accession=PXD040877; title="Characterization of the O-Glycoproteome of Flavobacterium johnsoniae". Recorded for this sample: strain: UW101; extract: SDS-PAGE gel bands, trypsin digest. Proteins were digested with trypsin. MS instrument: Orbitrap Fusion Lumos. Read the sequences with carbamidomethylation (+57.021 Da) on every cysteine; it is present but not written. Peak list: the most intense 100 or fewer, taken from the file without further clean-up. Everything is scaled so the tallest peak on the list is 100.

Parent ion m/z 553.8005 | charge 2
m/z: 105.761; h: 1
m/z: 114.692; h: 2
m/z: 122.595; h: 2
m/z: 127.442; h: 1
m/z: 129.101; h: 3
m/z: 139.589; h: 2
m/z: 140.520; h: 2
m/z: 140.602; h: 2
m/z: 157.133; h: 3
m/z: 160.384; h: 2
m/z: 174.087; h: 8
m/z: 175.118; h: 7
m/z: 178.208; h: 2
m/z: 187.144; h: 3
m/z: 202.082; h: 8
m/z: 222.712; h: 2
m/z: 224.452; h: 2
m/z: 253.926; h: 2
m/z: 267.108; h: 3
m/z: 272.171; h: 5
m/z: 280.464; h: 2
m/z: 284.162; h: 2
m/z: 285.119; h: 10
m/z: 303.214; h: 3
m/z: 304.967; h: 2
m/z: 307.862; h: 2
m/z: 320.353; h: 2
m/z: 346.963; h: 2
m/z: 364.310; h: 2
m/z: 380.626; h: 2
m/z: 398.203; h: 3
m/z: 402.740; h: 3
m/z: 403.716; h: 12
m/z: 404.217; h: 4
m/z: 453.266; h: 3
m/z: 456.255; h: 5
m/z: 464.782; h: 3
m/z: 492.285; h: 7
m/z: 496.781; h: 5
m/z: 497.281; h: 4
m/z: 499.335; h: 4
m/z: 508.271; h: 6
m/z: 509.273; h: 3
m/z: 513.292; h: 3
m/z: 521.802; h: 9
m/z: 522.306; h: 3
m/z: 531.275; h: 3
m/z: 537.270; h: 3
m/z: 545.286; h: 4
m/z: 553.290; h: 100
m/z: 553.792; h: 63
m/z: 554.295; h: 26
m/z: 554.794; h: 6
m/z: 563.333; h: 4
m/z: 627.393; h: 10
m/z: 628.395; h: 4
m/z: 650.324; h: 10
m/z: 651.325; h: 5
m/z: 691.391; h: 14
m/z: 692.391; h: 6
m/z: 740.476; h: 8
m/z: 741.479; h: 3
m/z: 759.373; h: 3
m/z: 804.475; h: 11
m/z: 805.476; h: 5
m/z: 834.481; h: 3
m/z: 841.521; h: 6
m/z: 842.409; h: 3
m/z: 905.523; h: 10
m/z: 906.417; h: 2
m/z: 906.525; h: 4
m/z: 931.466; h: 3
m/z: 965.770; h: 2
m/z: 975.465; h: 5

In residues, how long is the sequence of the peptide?
9 residues in total.

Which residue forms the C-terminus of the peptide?
Lysine (K)

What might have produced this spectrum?
NSTIQM[Oxidation]IRK, confident, 99%

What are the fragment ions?
y5+ at 691.391 | y6+ at 804.475 | y5-CH4SO+ at 627.393 | b3-H2O+ at 285.119 | y7+ at 905.523 | precursor-CH4SO++ at 521.802 | b2+ at 202.082 | y6-CH4SO+ at 740.476 | a2+ at 174.087 | y7-CH4SO+ at 841.521 | y5+ isotope at 692.391 | y6+ isotope at 805.476 | y8++ at 496.781 | y4-CH4SO+ at 499.335 | y7+ isotope at 906.525 | y8++ isotope at 497.281 | precursor-NH3++ at 545.286 | y4+ at 563.333 | y5-CH4SO+ isotope at 628.395 | y8-CH4SO++ at 464.782 | y6-CH4SO+ isotope at 741.479 | b4-H2O+ at 398.203 | y1-H2O+ at 129.101 | y7++ at 453.266 | y6++ at 402.740 | precursor-CH4SO++ isotope at 522.306 | y2+ at 303.214

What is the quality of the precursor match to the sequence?
By calculation the m/z is 553.8030, which means an error of -4.5 ppm.

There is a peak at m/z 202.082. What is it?
Identity of m/z 202.082: b2+ - the first 2 residues (NS), charge 1+.

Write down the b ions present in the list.
b2.

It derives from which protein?
Uncharacterized protein (Fjoh_2926, A5FFS7), residues 122 to 130.